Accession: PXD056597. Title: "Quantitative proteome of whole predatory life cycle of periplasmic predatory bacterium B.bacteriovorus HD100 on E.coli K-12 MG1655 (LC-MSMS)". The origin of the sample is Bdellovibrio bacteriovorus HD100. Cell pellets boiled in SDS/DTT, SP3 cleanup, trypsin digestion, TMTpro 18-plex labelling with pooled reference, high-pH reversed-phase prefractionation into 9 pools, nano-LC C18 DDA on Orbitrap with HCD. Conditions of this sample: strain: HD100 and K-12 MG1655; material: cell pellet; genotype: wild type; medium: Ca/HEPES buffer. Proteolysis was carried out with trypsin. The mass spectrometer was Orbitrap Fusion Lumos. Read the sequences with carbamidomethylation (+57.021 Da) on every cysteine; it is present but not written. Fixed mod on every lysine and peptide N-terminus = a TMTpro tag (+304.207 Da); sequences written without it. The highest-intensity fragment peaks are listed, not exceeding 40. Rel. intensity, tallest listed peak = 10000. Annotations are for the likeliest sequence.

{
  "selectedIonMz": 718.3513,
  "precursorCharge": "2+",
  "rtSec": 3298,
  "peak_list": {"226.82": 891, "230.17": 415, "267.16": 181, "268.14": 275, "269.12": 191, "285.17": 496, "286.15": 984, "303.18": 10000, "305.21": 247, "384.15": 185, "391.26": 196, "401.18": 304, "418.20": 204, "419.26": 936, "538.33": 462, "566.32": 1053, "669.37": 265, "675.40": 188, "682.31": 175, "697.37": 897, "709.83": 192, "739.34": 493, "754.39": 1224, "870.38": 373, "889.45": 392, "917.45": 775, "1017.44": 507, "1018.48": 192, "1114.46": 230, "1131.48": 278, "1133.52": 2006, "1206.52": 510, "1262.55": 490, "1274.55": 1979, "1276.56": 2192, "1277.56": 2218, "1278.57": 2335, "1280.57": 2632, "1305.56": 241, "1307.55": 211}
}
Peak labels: 303.18 y_2, 1133.52 b_7, 754.39 b_4, 566.32 b_2, 286.15 y_2-NH3, 419.26 b_1, 697.37 b_3, 917.45 b_5, 1017.44 y_8, 285.17 y_2-H2O, 739.34 y_6, 538.33 a_2, 889.45 a_5, 870.38 y_7, 401.18 y_3-NH3, 669.37 a_3, 305.21 cleaved tag, 418.20 y_3, 391.26 a_1, 709.83 parent-NH3++, 682.31 y_5
Candidates:
1) NFMGYTDQR	very strong
Mods: only the fixed ones
Mass error: -0.4 ppm
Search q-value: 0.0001
From protein: Coproporphyrinogen-III oxidase (hemN, Q6MHT5)
Protein positions: 309-317
Neutral mass: 1434.688 Da